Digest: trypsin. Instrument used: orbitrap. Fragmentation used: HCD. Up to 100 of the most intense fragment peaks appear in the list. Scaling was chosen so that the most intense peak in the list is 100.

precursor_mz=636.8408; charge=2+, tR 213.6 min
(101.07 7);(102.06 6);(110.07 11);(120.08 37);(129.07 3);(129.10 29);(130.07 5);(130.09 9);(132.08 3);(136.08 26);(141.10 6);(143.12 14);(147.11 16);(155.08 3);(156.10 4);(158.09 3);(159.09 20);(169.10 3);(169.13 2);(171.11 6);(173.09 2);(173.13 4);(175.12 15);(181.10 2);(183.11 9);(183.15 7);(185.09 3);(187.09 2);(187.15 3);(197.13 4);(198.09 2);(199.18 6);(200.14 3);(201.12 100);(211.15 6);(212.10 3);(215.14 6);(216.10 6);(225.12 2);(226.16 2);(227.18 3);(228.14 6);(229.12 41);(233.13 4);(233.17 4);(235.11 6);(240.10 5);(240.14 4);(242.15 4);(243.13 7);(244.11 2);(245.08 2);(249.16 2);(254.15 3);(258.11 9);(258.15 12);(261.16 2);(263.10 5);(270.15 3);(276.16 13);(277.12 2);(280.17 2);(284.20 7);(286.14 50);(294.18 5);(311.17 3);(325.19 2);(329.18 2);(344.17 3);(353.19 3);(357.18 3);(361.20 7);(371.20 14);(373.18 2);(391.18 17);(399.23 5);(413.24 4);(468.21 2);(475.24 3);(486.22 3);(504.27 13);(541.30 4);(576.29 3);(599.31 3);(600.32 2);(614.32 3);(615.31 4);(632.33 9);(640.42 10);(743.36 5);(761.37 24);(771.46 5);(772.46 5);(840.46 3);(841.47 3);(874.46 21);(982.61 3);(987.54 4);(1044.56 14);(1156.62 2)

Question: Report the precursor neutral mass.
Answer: M = (m/z − 1.00728) × 2 = 1271.667 Da.

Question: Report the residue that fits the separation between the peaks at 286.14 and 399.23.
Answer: Delta = 113.09; match: leucine or isoleucine (L/I) (residue mass 113.08).

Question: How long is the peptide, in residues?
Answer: The peptide is 11 residues long.

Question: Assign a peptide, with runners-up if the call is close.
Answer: DLGLIEQIDEK 0.99

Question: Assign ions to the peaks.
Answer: {"147.11": "y1", "276.16": "y2", "391.18": "y3", "504.27": "y4", "632.33": "y5", "761.37": "y6", "874.46": "y7", "987.54": "y8", "1044.56": "y9", "229.12": "b2", "286.14": "b3", "399.23": "b4", "129.10": "y1-H2O", "130.09": "y1-NH3", "614.32": "y5-H2O", "743.36": "y6-H2O", "201.12": "a2", "258.15": "a3", "143.12": "internal-LG-CO", "171.11": "internal-LG", "199.18": "internal-LI-CO", "215.14": "internal-IE-CO", "225.12": "internal-IE-H2O", "227.18": "internal-LI", "240.10": "internal-EQ-H2O", "242.15": "internal-QI", "243.13": "internal-IE", "245.08": "internal-DE", "258.11": "internal-EQ", "284.20": "internal-LGL", "357.18": "internal-QID", "371.20": "internal-IEQ", "413.24": "internal-GLIE", "486.22": "internal-EQID", "101.07": "imm Q", "102.06": "imm E"}

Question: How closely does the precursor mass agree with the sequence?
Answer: The theoretical m/z is 636.8377, which gives an error of +4.8 ppm.